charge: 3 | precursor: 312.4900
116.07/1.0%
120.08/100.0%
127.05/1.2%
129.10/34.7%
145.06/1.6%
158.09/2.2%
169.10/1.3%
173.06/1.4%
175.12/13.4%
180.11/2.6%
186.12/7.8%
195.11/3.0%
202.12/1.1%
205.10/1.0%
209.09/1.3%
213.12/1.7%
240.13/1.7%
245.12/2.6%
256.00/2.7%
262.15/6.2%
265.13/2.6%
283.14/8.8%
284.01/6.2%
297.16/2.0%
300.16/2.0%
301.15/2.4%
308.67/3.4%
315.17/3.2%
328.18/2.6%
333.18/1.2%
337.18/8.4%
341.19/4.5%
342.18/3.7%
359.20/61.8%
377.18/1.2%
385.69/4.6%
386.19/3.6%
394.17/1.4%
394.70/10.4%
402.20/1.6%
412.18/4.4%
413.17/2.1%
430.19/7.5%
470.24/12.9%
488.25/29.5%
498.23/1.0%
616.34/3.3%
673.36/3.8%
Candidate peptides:
1. FN[Deamidated]GKEPSR, very high
Modifications: deamidation on N2; Calculated monoisotopic mass: 934.4508 Da; Error: -2.9 ppm; Source protein: Endoplasmic reticulum chaperone BiP (HSPA5, P11021); Species: Homo sapiens; Precursor neutral mass: 934.448 Da; Residues whose order the peaks leave open: none
Fragment ions: 120.08 -> imm(F), 145.06 -> internal N[Deamidated]G-CO, 158.09 -> y1-NH3, 173.06 -> internal N[Deamidated]G, 175.12 -> y1, 180.11 -> y3++, 186.12 -> internal GK, 245.12 -> y2-NH3, 262.15 -> y2, 297.16 -> internal GKE-H2O, 300.16 -> y5-NH3++, 301.15 -> internal N[Deamidated]GK, 308.67 -> y5++, 315.17 -> internal GKE, 328.18 -> y6-H2O++, 337.18 -> y6++, 341.19 -> y3-H2O, 342.18 -> y3-NH3, 359.20 -> y3, 385.69 -> y7-H2O++, 386.19 -> y7-NH3++, 394.70 -> y7++, 430.19 -> internal N[Deamidated]GKE, 470.24 -> y4-H2O, 488.25 -> y4, 616.34 -> y5, 673.36 -> y6

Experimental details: The sample comes from Homo sapiens. Peptides were fragmented with HCD.